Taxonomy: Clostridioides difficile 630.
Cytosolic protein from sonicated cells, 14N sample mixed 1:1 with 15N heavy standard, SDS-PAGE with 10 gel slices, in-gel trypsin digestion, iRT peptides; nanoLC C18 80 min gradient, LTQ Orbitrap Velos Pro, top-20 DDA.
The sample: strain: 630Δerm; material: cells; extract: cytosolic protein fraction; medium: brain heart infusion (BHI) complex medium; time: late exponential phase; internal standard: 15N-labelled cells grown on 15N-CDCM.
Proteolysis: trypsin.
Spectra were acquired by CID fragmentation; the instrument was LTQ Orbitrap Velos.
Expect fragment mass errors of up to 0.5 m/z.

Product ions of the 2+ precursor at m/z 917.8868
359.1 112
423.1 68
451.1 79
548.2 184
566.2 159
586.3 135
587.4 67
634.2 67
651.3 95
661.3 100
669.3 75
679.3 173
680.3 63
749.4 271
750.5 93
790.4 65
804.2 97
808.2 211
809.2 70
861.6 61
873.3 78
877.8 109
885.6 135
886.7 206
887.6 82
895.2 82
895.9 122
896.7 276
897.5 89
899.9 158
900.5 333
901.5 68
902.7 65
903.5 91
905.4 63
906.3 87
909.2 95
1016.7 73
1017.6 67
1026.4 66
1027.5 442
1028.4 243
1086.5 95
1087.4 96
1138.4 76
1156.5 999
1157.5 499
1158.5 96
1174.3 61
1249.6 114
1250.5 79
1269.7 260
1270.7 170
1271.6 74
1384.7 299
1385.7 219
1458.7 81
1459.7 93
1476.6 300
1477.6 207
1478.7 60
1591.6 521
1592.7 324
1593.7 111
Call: DN[Deamidated]GYDIEDYYNIDPK [0.95]
Elemental formula: C81H111N17O32 | Error: +0.5 ppm | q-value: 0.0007 | Protein match: Trehalose-6-phosphate hydrolase (treA, Q184S7) | Position in protein: 59-73 | Taxon: Clostridioides difficile | Stretches of unproven order: D1-Y4, D8-Y9, N11-I12, P14-K15
Peaks accounted for: {"359.1": "y3", "586.3": "y5", "749.4": "y6", "1027.5": "y8", "1156.5": "y9", "1269.7": "y10", "1384.7": "y11", "451.1": "b4", "566.2": "b5", "679.3": "b6", "1086.5": "b9", "1249.6": "b10", "1476.6": "b12", "1591.6": "b13", "1138.4": "y9-H2O", "548.2": "b5-H2O", "661.3": "b6-H2O", "790.4": "b7-H2O", "905.4": "b8-H2O", "906.3": "b8-NH3", "1458.7": "b12-H2O", "423.1": "a4", "651.3": "a6", "909.2": "precursor-H2O++", "587.4": "y5 iso1", "680.3": "b6 iso1", "750.5": "y6 iso1", "1028.4": "y8 iso1", "1157.5": "y9 iso1", "1250.5": "b10 iso1", "1270.7": "y10 iso1", "1385.7": "y11 iso1", "1477.6": "b12 iso1", "1592.7": "b13 iso1"}